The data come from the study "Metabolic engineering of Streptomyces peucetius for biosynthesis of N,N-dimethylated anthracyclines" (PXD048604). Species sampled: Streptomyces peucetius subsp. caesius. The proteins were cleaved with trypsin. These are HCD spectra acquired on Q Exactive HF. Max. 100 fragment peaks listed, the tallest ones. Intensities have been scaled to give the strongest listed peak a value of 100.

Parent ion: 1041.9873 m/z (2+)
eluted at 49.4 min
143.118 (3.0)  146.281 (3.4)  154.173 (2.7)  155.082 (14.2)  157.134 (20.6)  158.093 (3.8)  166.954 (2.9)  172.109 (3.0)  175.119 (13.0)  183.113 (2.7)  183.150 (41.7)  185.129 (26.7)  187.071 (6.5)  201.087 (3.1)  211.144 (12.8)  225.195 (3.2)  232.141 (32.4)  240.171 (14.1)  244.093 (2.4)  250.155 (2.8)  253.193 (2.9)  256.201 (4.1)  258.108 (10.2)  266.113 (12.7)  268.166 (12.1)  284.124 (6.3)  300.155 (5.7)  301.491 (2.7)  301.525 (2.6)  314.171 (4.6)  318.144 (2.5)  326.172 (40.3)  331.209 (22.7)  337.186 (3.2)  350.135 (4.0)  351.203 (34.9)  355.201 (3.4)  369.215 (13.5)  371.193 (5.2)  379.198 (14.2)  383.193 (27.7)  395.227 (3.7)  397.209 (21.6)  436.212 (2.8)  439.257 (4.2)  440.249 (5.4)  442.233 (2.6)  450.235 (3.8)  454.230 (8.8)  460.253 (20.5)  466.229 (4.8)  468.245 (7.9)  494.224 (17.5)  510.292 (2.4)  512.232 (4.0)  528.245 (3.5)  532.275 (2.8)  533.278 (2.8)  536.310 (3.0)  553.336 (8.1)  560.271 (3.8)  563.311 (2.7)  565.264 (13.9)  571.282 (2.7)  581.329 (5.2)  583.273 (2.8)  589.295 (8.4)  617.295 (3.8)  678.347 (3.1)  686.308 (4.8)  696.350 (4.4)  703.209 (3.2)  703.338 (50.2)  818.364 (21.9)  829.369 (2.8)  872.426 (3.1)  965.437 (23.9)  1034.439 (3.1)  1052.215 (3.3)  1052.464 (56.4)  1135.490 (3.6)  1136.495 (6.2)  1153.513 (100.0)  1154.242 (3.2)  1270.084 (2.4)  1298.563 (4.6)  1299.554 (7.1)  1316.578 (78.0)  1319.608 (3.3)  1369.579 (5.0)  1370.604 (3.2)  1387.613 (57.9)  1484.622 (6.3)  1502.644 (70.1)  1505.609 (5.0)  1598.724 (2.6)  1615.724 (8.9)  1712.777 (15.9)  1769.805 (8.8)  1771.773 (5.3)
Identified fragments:
155.082 int. GP
157.134 a2
158.093 y1-NH3
175.119 y1
183.150 int. PI-CO
185.129 b2
187.071 int. EG
201.087 int. AE
211.144 int. PI
232.141 y2
244.093 int. NE
258.108 int. AEG
266.113 int. EGP-H2O
268.166 int. GPI
284.124 int. EGP
300.155 int. IDA
314.171 b3
326.172 int. PID
331.209 y3
350.135 int. DAY
371.193 b4
383.193 int. GPID
397.209 int. EGPI
440.249 a5
450.235 b5-H2O
460.253 y4
468.245 b5
553.336 a6
560.271 int. PIDAY
571.282 y5-H2O
581.329 b6
589.295 y5
678.347 b7-H2O
686.308 y6-NH3
703.338 y6
818.364 y7
965.437 y8
1052.464 y9
1136.495 y10-NH3
1153.513 y10
1298.563 y11-H2O
1299.554 y11-NH3
1316.578 y11
1387.613 y12
1484.622 y13-H2O
1502.644 y13
1615.724 y14
1712.777 y15
1769.805 y16
Interpretation: LAEGPIDAYTSFDNEEVGR
Reliability: firm
Intensity explained: 78%
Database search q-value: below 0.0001
From protein: Substrate-binding domain-containing protein (OGH68_29060, A0ABY6IDM4)
Species: Streptomyces peucetius
Precursor neutral mass: 2081.960 Da
Residues the ladder does not order: L1-A2